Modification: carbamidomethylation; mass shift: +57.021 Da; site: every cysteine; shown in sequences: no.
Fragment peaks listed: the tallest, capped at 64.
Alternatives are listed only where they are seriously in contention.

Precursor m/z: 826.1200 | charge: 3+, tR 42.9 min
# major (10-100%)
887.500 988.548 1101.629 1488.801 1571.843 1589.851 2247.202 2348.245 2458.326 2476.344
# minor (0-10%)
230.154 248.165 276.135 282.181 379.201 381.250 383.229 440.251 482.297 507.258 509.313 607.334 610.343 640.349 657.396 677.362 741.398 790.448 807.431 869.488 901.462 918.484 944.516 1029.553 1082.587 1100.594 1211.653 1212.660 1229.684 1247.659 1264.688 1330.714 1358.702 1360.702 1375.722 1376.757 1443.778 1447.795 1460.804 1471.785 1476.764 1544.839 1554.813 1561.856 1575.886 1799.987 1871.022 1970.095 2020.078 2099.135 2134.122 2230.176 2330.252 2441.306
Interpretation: KTLNSLEDKAFQLTPIAVQMTK
Assignment confidence: firm, 99%
Molecular formula: C110H186N28O34S
Theoretical neutral mass: 2475.3407 Da
Error: -1.0 ppm
Cleavages seen: 18 of 21
Measured neutral mass: 2475.338 Da
Annotated peaks: 276.135 internal FQ; 282.181 internal PIA; 379.201 y3; 381.250 internal PIAV; 383.229 internal TPIA; 440.251 b4-NH3; 507.258 y4; 640.349 internal PIAVQM; 657.396 b6; 677.362 y6; 790.448 y7; 869.488 y8-H2O; 887.500 y8; 901.462 b8; 988.548 y9; 1029.553 b9; 1082.587 b10-H2O; 1100.594 b10; 1101.629 y10; 1212.660 y11-NH3; 1229.684 y11; 1247.659 b11; 1358.702 b12-NH3; 1375.722 b12; 1376.757 y12; 1447.795 y13; 1460.804 a13; 1471.785 b13-NH3; 1488.801 b13; 1561.856 a14; 1571.843 b14-H2O; 1575.886 y14; 1589.851 b14; 1799.987 b16; 1871.022 b17; 1970.095 b18; 2020.078 y18; 2134.122 y19; 2230.176 y20-NH3; 2247.202 y20; 2330.252 b21; 2348.245 y21; 2476.344 precursor

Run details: Cleaved with trypsin. What were the spectra measured on? Q Exactive Plus.